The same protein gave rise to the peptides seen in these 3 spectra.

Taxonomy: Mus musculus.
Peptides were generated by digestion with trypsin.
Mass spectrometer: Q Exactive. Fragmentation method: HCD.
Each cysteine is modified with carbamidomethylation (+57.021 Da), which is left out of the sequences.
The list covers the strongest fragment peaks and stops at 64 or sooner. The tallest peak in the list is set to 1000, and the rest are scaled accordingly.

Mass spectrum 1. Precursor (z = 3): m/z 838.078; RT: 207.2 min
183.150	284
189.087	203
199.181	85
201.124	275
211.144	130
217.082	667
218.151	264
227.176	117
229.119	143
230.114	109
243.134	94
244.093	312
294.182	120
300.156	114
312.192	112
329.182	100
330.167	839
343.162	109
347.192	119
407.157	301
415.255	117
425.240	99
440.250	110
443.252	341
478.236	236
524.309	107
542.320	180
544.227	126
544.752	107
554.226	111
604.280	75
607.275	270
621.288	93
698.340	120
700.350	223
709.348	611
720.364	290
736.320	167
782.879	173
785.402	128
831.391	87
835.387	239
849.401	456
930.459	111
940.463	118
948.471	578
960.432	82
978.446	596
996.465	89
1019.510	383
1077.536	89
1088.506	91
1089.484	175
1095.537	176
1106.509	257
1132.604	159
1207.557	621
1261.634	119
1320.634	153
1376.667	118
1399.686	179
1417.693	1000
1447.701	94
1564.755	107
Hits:
#1 SELLVDQYFPLTQEELEMEAK, 0.99
Matched peaks: 218.151 [y2], 347.192 [y3], 478.236 [y4], 607.275 [y5], 720.364 [y6], 849.401 [y7], 978.446 [y8], 1106.509 [y9], 1207.557 [y10], 604.280 [y10++], 1320.634 [y11], 1417.693 [y12], 709.348 [y12++], 1564.755 [y13], 782.879 [y13++], 217.082 [b2], 330.167 [b3], 443.252 [b4], 542.320 [b5], 785.402 [b7], 948.471 [b8], 1095.537 [b9], 201.124 [y2-NH3], 329.182 [y3-H2O], 831.391 [y7-H2O], 960.432 [y8-H2O], 1088.506 [y9-H2O], 1089.484 [y9-NH3], 544.752 [y9-H2O++], 1399.686 [y12-H2O], 700.350 [y12-H2O++], 425.240 [b4-H2O], 524.309 [b5-H2O], 930.459 [b8-H2O], 1077.536 [b9-H2O], 189.087 [a2], 415.255 [a4], 183.150 [int PL-CO], 199.181 [int LL-CO], 211.144 [int PL], 227.176 [int LL], 230.114 [int TQ], 243.134 [int EL], 244.093 [int DQ], 294.182 [int PLT-H2O], 312.192 [int PLT], 343.162 [int VDQ], 407.157 [int DQY], 440.250 [int PLTQ], 554.226 [int DQYF], 698.340 [int PLTQEE]
Probably co-isolated: DLADELALVDVMEDK [z=2] - 229.119 [b2], 300.156 [b3], 544.227 [b5], 621.288 [y5], 736.320 [y6], 835.387 [y7], 1019.510 [y9], 1261.634 [y11], 1376.667 [y12], 1447.701 [y13]

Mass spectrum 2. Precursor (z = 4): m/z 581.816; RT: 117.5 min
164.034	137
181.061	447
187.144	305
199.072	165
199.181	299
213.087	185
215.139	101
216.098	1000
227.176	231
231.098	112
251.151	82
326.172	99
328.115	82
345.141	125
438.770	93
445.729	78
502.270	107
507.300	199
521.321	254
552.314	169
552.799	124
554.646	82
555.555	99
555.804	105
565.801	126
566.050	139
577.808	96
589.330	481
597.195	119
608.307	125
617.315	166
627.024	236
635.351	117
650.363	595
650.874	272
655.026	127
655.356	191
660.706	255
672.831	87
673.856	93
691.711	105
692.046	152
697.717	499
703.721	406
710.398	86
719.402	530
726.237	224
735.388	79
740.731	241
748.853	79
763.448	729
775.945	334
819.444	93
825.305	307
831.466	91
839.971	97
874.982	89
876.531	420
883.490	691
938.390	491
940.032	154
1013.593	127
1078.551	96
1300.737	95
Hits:
#1 SQETISQLHSTVHLIEFARK, 0.99
Matched peaks: 521.321 [y4], 650.363 [y5], 763.448 [y6], 876.531 [y7], 438.770 [y7++], 1013.593 [y8], 507.300 [y8++], 1300.737 [y11], 650.874 [y11++], 719.402 [y12++], 775.945 [y13++], 839.971 [y14++], 883.490 [y15++], 589.330 [y15+++], 940.032 [y16++], 627.024 [y16+++], 660.706 [y17+++], 703.721 [y18+++], 216.098 [b2], 345.141 [b3], 710.398 [y12-H2O++], 831.466 [y14-NH3++], 874.982 [y15-NH3++], 199.072 [b2-NH3], 328.115 [b3-NH3], 187.144 [int TI-CO], 199.181 [int LI-CO], 213.087 [int ET-H2O], 215.139 [int TI], 227.176 [int LI], 231.098 [int ET], 251.151 [int LH]

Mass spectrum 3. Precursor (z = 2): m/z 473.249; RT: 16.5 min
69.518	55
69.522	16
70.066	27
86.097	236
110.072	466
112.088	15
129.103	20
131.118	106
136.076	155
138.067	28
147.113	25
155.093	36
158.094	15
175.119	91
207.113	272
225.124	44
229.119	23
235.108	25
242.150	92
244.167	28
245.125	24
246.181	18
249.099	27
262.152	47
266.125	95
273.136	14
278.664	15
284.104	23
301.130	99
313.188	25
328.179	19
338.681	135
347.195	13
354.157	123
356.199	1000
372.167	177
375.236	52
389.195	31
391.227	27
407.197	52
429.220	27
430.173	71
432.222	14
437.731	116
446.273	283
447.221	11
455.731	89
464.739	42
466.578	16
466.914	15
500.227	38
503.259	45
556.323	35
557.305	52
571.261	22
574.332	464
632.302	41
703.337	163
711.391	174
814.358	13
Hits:
#1 AYHQALSR, 0.99
Matched peaks: 175.119 [y1], 262.152 [y2], 375.236 [y3], 446.273 [y4], 574.332 [y5], 711.391 [y6], 356.199 [y6++], 437.731 [y7++], 235.108 [b2], 372.167 [b3], 500.227 [b4], 571.261 [b5], 158.094 [y1-NH3], 245.125 [y2-NH3], 556.323 [y5-H2O], 557.305 [y5-NH3], 278.664 [y5-H2O++], 347.195 [y6-H2O++], 429.220 [y7-NH3++], 354.157 [b3-H2O], 207.113 [a2], 464.739 [prec-NH3++], 266.125 [int HQ], 273.136 [int YH-CO], 301.130 [int YH], 313.188 [int QAL], 86.097 [imm. L/I], 110.072 [imm. H], 112.088 [imm. R-NH3], 136.076 [imm. Y]

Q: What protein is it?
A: Perilipin-2 (Plin2, P43883).

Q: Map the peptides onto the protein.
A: SELLVDQYFPLTQEELEMEAK (181-201), AYHQALSR (229-236), SQETISQLHSTVHLIEFARK (244-263).

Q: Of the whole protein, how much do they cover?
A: The covered part amounts to 49 of 425 residues (12%).